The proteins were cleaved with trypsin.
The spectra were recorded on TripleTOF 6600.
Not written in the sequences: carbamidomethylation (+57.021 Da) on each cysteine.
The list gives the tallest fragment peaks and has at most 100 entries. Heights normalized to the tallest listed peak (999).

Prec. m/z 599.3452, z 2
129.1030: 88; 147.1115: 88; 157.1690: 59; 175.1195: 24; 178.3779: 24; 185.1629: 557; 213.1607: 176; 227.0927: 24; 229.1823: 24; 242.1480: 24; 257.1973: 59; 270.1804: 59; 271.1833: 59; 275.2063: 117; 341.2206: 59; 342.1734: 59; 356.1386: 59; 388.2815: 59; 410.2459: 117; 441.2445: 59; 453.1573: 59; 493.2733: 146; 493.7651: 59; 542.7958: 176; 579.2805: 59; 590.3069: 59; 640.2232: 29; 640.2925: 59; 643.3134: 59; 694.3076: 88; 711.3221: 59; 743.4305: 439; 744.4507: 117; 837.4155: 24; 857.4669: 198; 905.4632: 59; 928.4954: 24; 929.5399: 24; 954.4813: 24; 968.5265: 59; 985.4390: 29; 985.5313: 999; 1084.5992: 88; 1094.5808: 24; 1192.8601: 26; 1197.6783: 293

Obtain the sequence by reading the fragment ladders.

Since the precursor at m/z 599.3452 has charge 2+, its neutral mass is 1196.676 Da.

y series, C-terminal residue first, counted from water plus a proton (19.018):
y1 147.1115: +128.0937 = K
y2 275.2063: +128.0948 = K
y? 743.4305: +468.2242 = an open gap
y? 857.4669: +114.0364 = N
y? 928.4954: +71.0285 = A
y? 985.5313: +57.0359 = G
y? 1084.5992: +99.0679 = V
From the last y ion to the intact peptide (MH+): 113.08 = L/I

Reading the b ions from the N-terminus, with a proton (1.007) as the start:
b2 213.1607: +212.1534 = perhaps L/I + V (order unknown)
b3 270.1804: +57.0197 = G
b4 341.2206: +71.0402 = A

These singly charged ions give only part of the sequence: LVGAN<gap 468.2242>KK. Any L could be I.

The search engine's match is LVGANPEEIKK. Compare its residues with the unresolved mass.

- PEEI: calculated 468.222, observed 468.2242
Peptide mass: 1196.676 Da (calculated).

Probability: 99%
Assignments:
985.5313 y(9)
185.1629 a(2)
743.4305 y(6)
1197.6783 precursor
857.4669 y(7)
213.1607 b(2)
542.7958 y(10)²⁺
493.2733 y(9)²⁺
275.2063 y(2)
129.1030 y(1)-H2O
147.1115 y(1)
1084.5992 y(10)
257.1973 y(2)-H2O
270.1804 b(3)
341.2206 b(4)
905.4632 b(9)-H2O
928.4954 y(8)